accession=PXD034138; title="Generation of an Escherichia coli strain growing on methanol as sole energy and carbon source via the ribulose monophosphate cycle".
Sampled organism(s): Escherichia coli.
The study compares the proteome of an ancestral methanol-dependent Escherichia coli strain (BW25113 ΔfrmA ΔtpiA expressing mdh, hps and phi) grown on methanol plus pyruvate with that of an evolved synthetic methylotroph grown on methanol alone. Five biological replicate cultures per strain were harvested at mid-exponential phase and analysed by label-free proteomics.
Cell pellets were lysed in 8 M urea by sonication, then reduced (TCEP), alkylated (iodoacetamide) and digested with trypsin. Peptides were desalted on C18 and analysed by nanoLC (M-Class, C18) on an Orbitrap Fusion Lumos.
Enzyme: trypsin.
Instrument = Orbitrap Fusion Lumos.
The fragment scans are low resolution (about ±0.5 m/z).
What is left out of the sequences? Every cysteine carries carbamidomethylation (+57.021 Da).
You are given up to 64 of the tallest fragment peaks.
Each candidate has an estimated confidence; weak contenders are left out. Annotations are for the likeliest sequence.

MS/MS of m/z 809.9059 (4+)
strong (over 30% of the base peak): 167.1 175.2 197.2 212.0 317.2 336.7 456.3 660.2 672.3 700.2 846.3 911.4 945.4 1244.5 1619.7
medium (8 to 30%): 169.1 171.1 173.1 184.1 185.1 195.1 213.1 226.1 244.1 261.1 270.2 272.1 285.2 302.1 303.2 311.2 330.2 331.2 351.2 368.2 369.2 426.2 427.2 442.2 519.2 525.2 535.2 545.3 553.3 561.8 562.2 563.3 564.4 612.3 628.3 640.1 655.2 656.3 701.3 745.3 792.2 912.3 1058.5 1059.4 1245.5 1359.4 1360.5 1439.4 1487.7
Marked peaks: {"175.2": "y1+ +R", "303.2": "y2+ +Q", "302.1": "y4++ +YH", "660.2": "y5+ +G", "846.3": "y7+ +GE", "945.4": "y8+ +V", "1058.5": "y9+ +I", "1244.5": "y11+ +GE", "1359.4": "y12+ +D", "1487.7": "y13+ +K", "700.2": "b6+", "911.4": "b8+ +PN", "456.3": "b8++", "561.8": "b10++ +PN", "285.2": "y2-H2O+", "535.2": "a5+", "672.3": "a6+ or y18+++", "701.3": "b6+ iso1", "912.3": "b8+ iso1", "1059.4": "y9+ iso1", "1245.5": "y11+ iso1", "1360.5": "y12+ iso1"}
Best candidate: GRFTTHPNPNVGCVIVKDGEIVGEGYHQR
Est. probability: 99%
Mods: only the fixed ones
Error: -0.0 ppm
Matched intensity: 41%
Bond coverage: 13 of 28
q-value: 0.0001
Protein's organism: Escherichia coli
Neutral mass: 3235.594 Da